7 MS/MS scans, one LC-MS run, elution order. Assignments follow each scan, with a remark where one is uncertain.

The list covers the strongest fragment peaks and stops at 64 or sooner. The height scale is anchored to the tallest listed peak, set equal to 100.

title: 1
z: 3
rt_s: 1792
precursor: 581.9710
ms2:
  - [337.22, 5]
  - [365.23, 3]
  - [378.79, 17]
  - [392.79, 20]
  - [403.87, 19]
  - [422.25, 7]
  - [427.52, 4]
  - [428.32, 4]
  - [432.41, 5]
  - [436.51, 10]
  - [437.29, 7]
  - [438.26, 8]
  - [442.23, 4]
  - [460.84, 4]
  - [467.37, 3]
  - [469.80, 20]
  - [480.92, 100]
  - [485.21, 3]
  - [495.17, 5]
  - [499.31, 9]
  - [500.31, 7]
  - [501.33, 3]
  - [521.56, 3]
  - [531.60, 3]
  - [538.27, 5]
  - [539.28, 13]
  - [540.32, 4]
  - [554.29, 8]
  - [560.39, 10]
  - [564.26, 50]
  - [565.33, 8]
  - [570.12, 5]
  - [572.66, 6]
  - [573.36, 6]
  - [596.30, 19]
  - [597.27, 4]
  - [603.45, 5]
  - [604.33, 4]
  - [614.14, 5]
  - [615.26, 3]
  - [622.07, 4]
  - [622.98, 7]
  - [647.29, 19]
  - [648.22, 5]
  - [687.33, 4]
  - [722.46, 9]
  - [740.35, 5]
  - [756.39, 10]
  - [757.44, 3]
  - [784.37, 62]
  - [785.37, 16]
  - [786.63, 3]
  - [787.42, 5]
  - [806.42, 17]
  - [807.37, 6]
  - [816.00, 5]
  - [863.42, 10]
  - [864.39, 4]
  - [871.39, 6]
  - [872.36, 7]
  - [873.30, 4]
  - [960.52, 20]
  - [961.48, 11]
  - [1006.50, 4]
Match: [TMT6plex]-DGTSGHPGPIGPP[Oxidation]GPR
Assignment confidence: medium
Ion assignments: 392.79 (b6 2+), 403.87 (y8 2+), 442.23 (y4), 469.80 (b8 2+), 480.92 (y10 2+), 485.21 (b3-H2O), 539.28 (y5), 540.32 (y5 13C), 596.30 (y6), 597.27 (y6 13C), 647.29 (b5), 648.22 (b5 13C), 756.39 (a6), 784.37 (b6), 806.42 (y8), 807.37 (y8 13C), 863.42 (y9 or b7-H2O), 960.52 (y10), 961.48 (y10 13C)

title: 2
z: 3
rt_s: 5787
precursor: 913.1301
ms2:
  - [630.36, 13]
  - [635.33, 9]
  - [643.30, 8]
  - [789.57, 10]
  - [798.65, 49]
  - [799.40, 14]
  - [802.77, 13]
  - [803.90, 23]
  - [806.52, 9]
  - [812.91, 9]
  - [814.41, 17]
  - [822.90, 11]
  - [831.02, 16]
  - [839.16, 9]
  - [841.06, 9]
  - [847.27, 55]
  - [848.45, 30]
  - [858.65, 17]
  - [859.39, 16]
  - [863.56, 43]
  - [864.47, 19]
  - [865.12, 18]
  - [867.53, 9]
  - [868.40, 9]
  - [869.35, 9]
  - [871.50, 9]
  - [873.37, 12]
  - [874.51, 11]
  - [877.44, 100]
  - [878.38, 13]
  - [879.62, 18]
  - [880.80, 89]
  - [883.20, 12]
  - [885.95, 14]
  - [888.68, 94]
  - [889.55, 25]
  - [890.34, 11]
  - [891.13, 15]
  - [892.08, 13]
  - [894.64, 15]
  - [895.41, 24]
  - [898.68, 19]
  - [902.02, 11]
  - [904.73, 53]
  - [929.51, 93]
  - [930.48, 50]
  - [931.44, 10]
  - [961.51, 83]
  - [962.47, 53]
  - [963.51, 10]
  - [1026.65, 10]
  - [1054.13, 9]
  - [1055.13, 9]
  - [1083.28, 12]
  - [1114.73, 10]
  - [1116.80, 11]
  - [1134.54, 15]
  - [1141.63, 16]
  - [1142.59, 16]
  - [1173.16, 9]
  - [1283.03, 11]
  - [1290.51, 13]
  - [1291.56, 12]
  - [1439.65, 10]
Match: [TMT6plex]-LASELADPDRPHEDPTEEEK[TMT6plex] picked at isotope +1
Assignment confidence: high
Mods: a TMT 6/10/11-plex tag on the N-terminus and a TMT 6/10/11-plex tag on K20; Species: Mus musculus
Ion assignments: 630.36 (b4), 798.65 (y11 2+), 814.41 (b6), 831.02 (b13 2+), 864.47 (y5), 879.62 (b14-H2O 2+), 888.68 (b14 2+), 904.73 (y13 2+), 929.51 (b7), 930.48 (b7 13C), 961.51 (y6), 962.47 (y6 13C), 1026.65 (b8), 1054.13 (y16 2+), 1116.80 (b18 2+), 1141.63 (b9), 1439.65 (y10)

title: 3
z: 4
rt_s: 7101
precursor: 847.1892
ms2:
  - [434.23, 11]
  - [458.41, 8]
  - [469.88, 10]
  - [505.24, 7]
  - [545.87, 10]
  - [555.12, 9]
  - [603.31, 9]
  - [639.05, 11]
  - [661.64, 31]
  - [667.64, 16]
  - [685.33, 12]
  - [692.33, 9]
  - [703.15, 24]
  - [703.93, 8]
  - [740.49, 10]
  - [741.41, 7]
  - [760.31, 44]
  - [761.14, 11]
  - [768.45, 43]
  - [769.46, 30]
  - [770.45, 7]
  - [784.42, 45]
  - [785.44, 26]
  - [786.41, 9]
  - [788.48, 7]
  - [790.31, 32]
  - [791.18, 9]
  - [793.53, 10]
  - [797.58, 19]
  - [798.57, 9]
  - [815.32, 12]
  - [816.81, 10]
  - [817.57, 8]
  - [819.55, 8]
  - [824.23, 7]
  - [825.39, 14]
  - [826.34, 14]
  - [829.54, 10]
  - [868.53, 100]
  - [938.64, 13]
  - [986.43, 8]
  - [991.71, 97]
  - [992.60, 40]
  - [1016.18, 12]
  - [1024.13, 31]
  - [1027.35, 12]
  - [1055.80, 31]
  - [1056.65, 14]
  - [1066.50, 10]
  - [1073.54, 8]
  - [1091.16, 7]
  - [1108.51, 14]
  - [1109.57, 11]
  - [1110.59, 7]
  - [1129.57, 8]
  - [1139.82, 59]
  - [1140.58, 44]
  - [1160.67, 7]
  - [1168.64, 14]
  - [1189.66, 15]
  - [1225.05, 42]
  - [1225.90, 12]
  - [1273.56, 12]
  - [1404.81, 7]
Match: unknown

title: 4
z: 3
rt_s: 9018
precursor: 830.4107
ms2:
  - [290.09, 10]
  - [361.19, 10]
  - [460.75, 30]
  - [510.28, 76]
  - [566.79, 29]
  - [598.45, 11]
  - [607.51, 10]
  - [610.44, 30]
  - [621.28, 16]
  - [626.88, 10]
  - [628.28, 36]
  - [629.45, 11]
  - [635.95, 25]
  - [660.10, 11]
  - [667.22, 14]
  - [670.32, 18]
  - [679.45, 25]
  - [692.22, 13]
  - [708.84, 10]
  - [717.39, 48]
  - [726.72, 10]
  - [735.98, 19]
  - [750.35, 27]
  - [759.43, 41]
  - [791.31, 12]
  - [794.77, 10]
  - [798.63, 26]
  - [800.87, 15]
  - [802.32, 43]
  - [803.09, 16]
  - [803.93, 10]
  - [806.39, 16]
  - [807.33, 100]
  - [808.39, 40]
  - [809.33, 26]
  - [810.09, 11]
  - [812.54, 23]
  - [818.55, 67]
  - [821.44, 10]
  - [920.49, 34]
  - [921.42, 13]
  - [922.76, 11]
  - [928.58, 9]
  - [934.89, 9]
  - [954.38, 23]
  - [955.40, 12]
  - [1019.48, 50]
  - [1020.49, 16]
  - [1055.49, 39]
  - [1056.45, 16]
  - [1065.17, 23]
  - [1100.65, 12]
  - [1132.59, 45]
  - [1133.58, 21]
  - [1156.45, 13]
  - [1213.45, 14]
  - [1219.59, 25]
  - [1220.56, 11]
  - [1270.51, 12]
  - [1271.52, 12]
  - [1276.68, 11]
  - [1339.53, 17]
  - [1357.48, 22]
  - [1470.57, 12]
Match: [TMT6plex]-DLYANNVLSGGTTM[Oxidation]YP[Oxidation]GIADR
Assignment confidence: low
Ion assignments: 290.09 (y2), 361.19 (y3), 460.75 (b6 2+), 510.28 (b7 2+), 607.51 (y11 2+), 621.28 (b3), 626.88 (y12-H2O 2+), 635.95 (y12 2+), 667.22 (b11 2+), 670.32 (y13-H2O 2+), 679.45 (y13 2+), 692.22 (b4), 708.84 (b12-H2O 2+), 735.98 (y14 2+), 759.43 (b13-H2O 2+), 806.39 (b5), 807.33 (y7), 808.39 (y7 13C), 920.49 (b6), 921.42 (b6 13C), 934.89 (y18 2+), 954.38 (y8), 955.40 (y8 13C), 1019.48 (b7), 1020.49 (b7 13C), 1055.49 (y9), 1056.45 (y9 13C), 1065.17 (b18 2+), 1100.65 (b19 2+), 1132.59 (b8), 1133.58 (b8 13C), 1156.45 (y10), 1213.45 (y11), 1219.59 (b9), 1220.56 (b9 13C), 1270.51 (y12), 1276.68 (b10), 1339.53 (y13-H2O), 1357.48 (y13), 1470.57 (y14)

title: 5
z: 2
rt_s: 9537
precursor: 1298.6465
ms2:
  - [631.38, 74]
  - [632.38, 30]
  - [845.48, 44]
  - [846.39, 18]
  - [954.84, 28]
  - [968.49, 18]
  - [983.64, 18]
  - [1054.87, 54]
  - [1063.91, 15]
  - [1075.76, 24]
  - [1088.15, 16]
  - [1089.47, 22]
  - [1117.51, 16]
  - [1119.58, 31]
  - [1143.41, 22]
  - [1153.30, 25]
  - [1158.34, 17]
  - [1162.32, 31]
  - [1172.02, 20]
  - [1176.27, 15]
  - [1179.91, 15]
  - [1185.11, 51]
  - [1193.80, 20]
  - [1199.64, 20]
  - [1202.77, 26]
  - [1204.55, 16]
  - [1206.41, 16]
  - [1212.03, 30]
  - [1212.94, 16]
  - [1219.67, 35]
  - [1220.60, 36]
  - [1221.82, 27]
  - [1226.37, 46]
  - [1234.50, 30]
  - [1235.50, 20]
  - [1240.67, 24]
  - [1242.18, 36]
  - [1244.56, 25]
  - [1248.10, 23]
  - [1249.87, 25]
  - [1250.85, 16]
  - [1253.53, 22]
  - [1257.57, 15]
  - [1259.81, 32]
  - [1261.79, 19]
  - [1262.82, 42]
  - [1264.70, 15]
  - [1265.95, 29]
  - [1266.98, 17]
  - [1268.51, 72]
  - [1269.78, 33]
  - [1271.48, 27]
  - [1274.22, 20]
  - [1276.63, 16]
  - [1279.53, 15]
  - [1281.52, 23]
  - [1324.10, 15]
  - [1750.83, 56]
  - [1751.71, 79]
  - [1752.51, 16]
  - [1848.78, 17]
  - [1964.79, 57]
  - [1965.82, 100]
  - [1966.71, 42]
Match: [TMT6plex]-EEAESTLQSFRQDVDNASLAR picked at isotope +1
Assignment confidence: fairly high
Mods: a TMT 6/10/11-plex tag on the N-terminus; Species: Mus musculus
Ion assignments: 631.38 (y6), 632.38 (y6 13C), 845.48 (y8), 846.39 (y8 13C), 1054.87 (y19 2+), 1075.76 (b17 2+), 1089.47 (a8), 1117.51 (b8), 1204.55 (b9), 1244.56 (y11), 1750.83 (b13), 1964.79 (b15)

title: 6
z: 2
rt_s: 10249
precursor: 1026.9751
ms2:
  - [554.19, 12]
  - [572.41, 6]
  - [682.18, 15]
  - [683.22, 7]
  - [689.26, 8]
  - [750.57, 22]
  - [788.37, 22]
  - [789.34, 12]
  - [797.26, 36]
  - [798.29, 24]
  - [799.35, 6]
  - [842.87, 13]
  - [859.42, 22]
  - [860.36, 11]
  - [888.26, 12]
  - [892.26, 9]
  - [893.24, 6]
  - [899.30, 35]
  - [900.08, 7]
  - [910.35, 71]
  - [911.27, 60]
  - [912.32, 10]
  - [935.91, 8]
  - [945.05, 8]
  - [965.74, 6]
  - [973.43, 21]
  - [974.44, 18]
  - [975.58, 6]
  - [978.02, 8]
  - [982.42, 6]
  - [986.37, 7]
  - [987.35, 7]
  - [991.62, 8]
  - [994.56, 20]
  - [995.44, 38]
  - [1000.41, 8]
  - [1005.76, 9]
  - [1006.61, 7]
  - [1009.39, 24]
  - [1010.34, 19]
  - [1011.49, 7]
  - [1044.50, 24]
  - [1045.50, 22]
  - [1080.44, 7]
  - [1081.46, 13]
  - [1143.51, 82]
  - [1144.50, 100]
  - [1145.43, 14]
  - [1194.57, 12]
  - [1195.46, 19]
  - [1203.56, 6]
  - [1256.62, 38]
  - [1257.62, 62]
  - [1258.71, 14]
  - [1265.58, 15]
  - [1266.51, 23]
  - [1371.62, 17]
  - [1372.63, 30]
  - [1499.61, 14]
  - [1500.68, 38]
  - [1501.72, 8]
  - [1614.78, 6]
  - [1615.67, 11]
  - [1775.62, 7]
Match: [TMT6plex]-AEGSDVANAVLDGADC[Carbamidomethyl]IM[Oxidation]
Assignment confidence: high
Mods: a TMT 6/10/11-plex tag on the N-terminus, carbamidomethylation on C16 and oxidation on M18; Species: Mus musculus; Peptide ends: one end was not made by the enzyme
Ion assignments: 554.19 (y4), 682.18 (y6), 683.22 (y6 13C), 689.26 (b5), 788.37 (b6), 789.34 (b6 13C), 797.26 (y7), 798.29 (y7 13C), 859.42 (b7), 860.36 (b7 13C), 892.26 (y8-H2O), 893.24 (y8-H2O 13C), 910.35 (y8), 973.43 (b8), 1009.39 (y9), 1010.34 (y9 13C), 1044.50 (b9), 1080.44 (y10), 1143.51 (b10), 1194.57 (y11), 1256.62 (b11), 1265.58 (y12), 1371.62 (b12), 1499.61 (b14), 1614.78 (b15)

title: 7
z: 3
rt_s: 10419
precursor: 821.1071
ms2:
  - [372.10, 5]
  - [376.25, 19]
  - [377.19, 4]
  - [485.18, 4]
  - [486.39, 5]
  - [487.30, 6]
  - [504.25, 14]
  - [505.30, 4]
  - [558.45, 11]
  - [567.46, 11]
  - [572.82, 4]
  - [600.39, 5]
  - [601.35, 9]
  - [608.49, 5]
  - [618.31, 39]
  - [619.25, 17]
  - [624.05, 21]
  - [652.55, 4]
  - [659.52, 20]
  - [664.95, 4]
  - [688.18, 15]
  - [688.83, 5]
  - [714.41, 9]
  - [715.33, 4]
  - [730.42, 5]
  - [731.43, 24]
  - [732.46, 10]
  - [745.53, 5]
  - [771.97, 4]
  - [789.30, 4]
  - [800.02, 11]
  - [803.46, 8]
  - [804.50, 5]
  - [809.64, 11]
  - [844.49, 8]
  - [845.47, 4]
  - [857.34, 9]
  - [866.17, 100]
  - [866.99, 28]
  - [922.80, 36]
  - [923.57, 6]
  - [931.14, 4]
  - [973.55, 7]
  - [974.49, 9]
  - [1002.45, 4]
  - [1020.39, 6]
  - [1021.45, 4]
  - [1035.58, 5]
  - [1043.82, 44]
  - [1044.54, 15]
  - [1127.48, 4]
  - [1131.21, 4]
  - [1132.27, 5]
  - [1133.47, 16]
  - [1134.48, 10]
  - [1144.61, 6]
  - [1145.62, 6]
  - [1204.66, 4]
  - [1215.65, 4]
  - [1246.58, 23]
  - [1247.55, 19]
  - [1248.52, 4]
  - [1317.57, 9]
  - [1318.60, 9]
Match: [TMT6plex]-QQNW[Dioxidation]DSLIAGDQLINQK[TMT6plex]
Assignment confidence: fairly high
Mods: a TMT 6/10/11-plex tag on the N-terminus, dioxidation on W4 and a TMT 6/10/11-plex tag on K17; Species: Mus musculus
Ion assignments: 376.25 (y1), 377.19 (y1 13C), 504.25 (y2), 505.30 (y2 13C), 567.46 (b7 2+), 572.82 (y8 2+), 601.35 (y3-NH3), 608.49 (y9 2+), 618.31 (y3), 619.25 (y3 13C), 624.05 (b8 2+), 659.52 (b9 2+), 664.95 (y10 2+), 688.18 (b10 2+), 714.41 (y4-NH3), 715.33 (y4-NH3 13C), 731.43 (y4), 732.46 (y4 13C), 745.53 (b11 2+), 809.64 (b12 2+), 844.49 (y5), 845.47 (y5 13C), 857.34 (b13-H2O 2+ or b13-NH3 2+), 866.17 (b13 2+), 922.80 (b14 2+), 1002.45 (b6-H2O), 1020.39 (b6), 1021.45 (b6 13C), 1043.82 (b16 2+), 1133.47 (b7), 1134.48 (b7 13C), 1144.61 (y8), 1215.65 (y9), 1246.58 (b8), 1247.55 (b8 13C), 1317.57 (b9), 1318.60 (b9 13C)

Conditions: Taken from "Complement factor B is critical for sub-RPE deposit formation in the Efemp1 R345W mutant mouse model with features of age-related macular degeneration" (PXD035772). Sample source (organism): Mus musculus. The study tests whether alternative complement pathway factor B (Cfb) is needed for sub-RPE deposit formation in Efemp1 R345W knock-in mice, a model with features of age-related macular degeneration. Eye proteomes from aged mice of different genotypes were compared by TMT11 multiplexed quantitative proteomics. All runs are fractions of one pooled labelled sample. Digestion enzyme: trypsin. Acquisition: CID on Orbitrap Fusion Lumos. Fragment m/z values are accurate only to about 0.5.